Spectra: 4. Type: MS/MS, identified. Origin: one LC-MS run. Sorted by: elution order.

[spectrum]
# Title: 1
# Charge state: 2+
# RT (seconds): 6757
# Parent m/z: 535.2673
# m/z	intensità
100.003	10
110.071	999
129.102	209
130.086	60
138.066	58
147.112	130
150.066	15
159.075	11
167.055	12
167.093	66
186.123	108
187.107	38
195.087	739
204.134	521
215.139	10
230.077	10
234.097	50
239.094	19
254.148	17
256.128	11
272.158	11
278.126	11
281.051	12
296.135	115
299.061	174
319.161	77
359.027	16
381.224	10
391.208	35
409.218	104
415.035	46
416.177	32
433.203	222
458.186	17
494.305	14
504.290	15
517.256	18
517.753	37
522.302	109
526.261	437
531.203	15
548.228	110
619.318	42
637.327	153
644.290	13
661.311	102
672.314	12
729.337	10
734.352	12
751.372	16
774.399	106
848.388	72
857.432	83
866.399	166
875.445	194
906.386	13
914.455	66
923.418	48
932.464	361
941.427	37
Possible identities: {"HGTLLDNDGK": 0.99}
Chemical formula: C44H72N14O17 | Matched intensity: 91% | Protein match: Hepatocyte growth factor receptor (MET, P08581) | Location: 1094-1103 | Neutral mass: 1068.520 Da
Explained peaks:
110.071 → imm H
129.102 → y1-H2O
130.086 → y1-NH3
147.112 → y1
159.075 → GT internal
167.093 → a2
186.123 → y2-H2O
187.107 → y2-NH3
195.087 → b2
204.134 → y2
215.139 → TL internal
230.077 → DN internal
254.148 → GTL-H2O internal
272.158 → GTL internal
278.126 → b3-H2O
296.135 → b3
319.161 → y3
381.224 → a4
391.208 → b4-H2O
409.218 → b4
416.177 → y4-NH3
433.203 → y4
458.186 → LDND internal
494.305 → a5
504.290 → b5-H2O
522.302 → b5
526.261 → prec-H2O^2
531.203 → y5-NH3
548.228 → y5
619.318 → b6-H2O
637.327 → b6
644.290 → y6-NH3
661.311 → y6
734.352 → b7-NH3
751.372 → b7
774.399 → y7
848.388 → b8-H2O
857.432 → y8-H2O
866.399 → b8
875.445 → y8
906.386 → b9-NH3
914.455 → y9-H2O
923.418 → b9
932.464 → y9

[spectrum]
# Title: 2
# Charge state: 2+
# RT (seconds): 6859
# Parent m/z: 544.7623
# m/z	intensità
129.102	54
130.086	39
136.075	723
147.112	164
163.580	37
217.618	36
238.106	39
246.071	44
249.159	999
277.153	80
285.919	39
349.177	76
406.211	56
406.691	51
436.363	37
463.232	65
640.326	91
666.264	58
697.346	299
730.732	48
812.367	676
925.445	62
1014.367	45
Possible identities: {"YIDGPHC[Carbamidomethyl]VK": 0.99}
Chemical formula: C48H73N13O14S | Matched intensity: 90% | Protein match: Epidermal growth factor receptor (EGFR, P00533) | Location: 585-593 | Neutral mass: 1087.510 Da
Explained peaks:
129.102 → y1-H2O
130.086 → y1-NH3
136.075 → imm Y
147.112 → y1
249.159 → a2
277.153 → b2
349.177 → y6^2
406.211 → y3
406.691 → y7^2
463.232 → y8^2
640.326 → y5
697.346 → y6
812.367 → y7
925.445 → y8

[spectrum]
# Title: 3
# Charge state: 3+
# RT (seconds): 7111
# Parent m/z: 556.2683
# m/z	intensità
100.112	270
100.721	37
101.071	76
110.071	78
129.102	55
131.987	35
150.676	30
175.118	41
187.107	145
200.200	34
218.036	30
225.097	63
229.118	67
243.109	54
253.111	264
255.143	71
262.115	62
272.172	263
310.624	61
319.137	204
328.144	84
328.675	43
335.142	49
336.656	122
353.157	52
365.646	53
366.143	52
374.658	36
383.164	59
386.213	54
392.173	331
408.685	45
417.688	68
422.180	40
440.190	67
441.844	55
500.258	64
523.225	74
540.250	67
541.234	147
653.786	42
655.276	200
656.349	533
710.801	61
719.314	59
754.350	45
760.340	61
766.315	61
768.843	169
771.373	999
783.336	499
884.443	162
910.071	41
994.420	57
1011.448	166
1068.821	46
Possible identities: {"HSQSTNQLDVGNNPR": 0.99}
Chemical formula: C66H107N25O26 | Matched intensity: 70% | Protein match: Activin receptor type-1 (ACVR1, Q04771) | Location: 361-375 | Neutral mass: 1665.783 Da
Explained peaks:
101.071 → imm Q
110.071 → imm H
175.118 → y1
225.097 → b2
229.118 → LD internal
243.109 → NQ internal
255.143 → y2-NH3
262.115 → b5-H2O^2
272.172 → y2
319.137 → b6-H2O^2
328.144 → b6^2
328.675 → y6^2
335.142 → b3-H2O
353.157 → b3
383.164 → b7-H2O^2
386.213 → y3
392.173 → b7^2
422.180 → b4-H2O
440.190 → b4
500.258 → y4
523.225 → b5-H2O
540.250 → y5-NH3
541.234 → b5
655.276 → b6
656.349 → y6
754.350 → y7-NH3
766.315 → b7-NH3
771.373 → y7
783.336 → b7
994.420 → b9-NH3
1011.448 → b9

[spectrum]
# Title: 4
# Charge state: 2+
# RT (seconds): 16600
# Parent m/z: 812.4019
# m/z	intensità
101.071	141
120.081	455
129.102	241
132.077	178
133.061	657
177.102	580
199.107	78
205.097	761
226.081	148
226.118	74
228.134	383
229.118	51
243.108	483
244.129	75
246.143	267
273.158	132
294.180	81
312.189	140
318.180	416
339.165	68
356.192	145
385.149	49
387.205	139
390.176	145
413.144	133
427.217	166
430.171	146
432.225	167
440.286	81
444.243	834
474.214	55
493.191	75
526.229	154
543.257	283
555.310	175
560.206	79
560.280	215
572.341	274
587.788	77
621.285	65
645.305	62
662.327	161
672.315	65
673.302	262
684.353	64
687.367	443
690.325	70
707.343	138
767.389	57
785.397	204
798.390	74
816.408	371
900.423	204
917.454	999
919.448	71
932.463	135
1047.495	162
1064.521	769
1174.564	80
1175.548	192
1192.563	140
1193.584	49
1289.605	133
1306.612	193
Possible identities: {"GFLNQFTEDKPTLN": 0.99}
Chemical formula: C73H110N18O24 | Matched intensity: 80% | Protein match: Focal adhesion kinase 1 (PTK2, Q05397) | Location: 132-145 | Neutral mass: 1622.789 Da
Explained peaks:
101.071 → imm Q
120.081 → imm F
133.061 → y1
177.102 → a2
199.107 → PT internal
205.097 → b2
228.134 → y2-H2O
229.118 → y2-NH3
243.108 → NQ internal
244.129 → DK internal
246.143 → y2
294.180 → PTL-H2O internal
312.189 → PTL internal
318.180 → b3
356.192 → LNQ internal
390.176 → NQF internal
427.217 → y4-NH3
432.225 → b4
440.286 → KPTL internal
444.243 → y4
474.214 → TEDK internal
493.191 → FTED internal
543.257 → b5-NH3
555.310 → y5-NH3
560.280 → b5
572.341 → y5
587.788 → y10-H2O^2
645.305 → y11-NH3^2
687.367 → y6
690.325 → b6-NH3
707.343 → b6
798.390 → y7-H2O
816.408 → y7
900.423 → y8-NH3
917.454 → y8
1047.495 → y9-NH3
1064.521 → y9
1174.564 → y10-H2O
1175.548 → y10-NH3
1289.605 → y11-NH3
1306.612 → y11

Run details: The sample comes from Homo sapiens. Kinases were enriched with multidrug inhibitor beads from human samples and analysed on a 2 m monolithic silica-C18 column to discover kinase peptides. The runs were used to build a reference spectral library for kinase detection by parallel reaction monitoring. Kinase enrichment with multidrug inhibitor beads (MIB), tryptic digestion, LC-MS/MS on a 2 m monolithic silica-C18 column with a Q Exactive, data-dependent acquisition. Experimental condition: extract: multidrug inhibitor bead kinase enrichment; method: 2 m monolithic silica-C18 column, Q Exactive. Fragmentation type: HCD.